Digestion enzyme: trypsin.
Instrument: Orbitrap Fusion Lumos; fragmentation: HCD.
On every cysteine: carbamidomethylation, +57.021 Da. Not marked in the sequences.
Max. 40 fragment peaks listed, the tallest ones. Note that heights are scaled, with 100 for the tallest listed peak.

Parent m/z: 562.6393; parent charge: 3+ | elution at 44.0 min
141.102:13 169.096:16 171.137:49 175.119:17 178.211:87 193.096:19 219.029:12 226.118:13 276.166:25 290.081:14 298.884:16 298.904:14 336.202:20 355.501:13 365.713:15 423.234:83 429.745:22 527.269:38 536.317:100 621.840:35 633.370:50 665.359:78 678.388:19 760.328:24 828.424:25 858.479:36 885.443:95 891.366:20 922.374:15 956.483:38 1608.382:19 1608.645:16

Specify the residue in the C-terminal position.
Arginine [R].

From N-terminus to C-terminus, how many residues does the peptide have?
Peptide length = 15 residues.

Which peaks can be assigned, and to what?
y1 +R	175.119
y2 +T	276.166
y4 +LF	536.317
y5 +E	665.359
y6 +Y	828.424
y7 +G	885.443
y8 +A	956.483
y9^2+ +P	527.269
b3 +VVH	336.202
b4 +S	423.234
b6 +PL	633.370
b7^2+ +P	365.713
b9 +AG	858.479
b9^2+	429.745
internal PA-28	141.102
internal PA	169.096
internal PAG	226.118

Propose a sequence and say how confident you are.
VVHSPLPAGYELFTR
Est. probability: 0.99